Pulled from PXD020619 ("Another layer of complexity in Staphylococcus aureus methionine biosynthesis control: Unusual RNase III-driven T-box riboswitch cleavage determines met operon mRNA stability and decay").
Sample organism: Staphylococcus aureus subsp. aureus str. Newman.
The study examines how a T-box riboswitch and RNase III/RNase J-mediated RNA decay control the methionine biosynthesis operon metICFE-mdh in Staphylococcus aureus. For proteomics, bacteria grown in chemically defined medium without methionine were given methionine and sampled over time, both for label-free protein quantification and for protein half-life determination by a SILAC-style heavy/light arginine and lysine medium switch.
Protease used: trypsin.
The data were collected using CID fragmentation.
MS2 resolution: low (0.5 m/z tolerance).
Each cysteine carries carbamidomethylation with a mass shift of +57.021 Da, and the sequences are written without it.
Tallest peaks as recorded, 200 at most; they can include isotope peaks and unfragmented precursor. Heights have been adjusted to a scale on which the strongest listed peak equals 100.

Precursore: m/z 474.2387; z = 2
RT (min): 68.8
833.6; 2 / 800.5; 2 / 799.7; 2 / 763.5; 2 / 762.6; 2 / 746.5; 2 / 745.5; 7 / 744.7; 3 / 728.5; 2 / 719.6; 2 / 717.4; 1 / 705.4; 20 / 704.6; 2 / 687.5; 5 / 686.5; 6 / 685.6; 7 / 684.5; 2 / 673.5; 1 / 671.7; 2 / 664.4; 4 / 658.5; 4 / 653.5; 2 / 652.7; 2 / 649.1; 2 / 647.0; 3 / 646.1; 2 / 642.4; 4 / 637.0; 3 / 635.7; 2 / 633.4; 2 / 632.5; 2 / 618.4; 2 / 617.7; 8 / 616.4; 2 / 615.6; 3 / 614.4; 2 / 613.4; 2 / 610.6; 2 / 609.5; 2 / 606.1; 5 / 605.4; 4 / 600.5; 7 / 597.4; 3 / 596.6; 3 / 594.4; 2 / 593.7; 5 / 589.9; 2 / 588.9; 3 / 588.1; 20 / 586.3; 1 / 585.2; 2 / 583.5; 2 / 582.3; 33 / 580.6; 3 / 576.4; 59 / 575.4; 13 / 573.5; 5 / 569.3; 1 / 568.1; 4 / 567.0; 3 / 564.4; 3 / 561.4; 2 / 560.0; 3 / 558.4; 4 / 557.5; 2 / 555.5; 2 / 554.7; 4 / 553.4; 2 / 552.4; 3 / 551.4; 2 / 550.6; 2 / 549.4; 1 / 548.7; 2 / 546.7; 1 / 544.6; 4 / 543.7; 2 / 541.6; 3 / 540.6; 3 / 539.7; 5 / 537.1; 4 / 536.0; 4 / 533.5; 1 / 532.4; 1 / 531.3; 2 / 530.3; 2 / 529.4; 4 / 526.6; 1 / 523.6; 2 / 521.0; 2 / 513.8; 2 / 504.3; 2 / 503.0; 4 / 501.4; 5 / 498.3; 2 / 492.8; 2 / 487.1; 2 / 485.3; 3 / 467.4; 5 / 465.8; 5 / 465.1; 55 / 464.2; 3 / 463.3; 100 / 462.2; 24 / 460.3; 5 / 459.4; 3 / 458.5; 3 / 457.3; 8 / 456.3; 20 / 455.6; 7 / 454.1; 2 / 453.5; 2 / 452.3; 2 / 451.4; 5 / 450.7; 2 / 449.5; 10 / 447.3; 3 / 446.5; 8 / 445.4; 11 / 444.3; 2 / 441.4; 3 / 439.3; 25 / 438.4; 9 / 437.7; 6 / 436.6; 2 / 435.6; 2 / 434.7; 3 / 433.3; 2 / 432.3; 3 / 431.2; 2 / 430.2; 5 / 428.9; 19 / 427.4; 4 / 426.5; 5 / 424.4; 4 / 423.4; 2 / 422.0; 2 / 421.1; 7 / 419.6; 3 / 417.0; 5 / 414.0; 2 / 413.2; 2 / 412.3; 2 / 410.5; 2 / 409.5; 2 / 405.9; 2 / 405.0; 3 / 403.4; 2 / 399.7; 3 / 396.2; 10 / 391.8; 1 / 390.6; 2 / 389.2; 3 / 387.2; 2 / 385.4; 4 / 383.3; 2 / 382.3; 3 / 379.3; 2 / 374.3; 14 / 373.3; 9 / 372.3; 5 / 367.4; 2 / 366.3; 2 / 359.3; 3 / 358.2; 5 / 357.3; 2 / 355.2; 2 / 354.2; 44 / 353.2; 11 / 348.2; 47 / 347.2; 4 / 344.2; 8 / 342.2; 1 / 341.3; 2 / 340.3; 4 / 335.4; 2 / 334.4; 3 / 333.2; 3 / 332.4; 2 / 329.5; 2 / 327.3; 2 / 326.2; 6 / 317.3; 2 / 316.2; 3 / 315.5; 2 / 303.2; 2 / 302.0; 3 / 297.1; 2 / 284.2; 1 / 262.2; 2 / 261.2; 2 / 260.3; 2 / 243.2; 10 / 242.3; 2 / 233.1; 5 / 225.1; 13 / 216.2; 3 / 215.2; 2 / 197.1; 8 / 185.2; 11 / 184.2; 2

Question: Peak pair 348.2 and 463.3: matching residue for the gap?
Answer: The peaks are 115.1 apart, matching aspartate (D) with residue mass 115.0.

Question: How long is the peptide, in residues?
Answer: Length: 7 residues.

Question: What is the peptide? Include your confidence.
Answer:
1) ELELDYR(+10), confident, 99%

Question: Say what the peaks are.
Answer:
  463.3 y_3
  576.4 y_4
  465.1 precursor-H2O 2+
  348.2 y_2
  354.2 b_3-H2O
  582.3 b_5-H2O
  705.4 y_5
  225.1 b_2-H2O
  185.2 y_1
  353.2 y_5 2+
  243.2 b_2
  372.3 b_3
  464.2 y_3 M+1
  485.3 b_4
  215.2 a_2
  800.5 y_6-H2O
  355.2 b_3-H2O M+1

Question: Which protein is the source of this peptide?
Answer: UDP-N-acetylenolpyruvoylglucosamine reductase (murB, A6QF47), residues 170 to 176.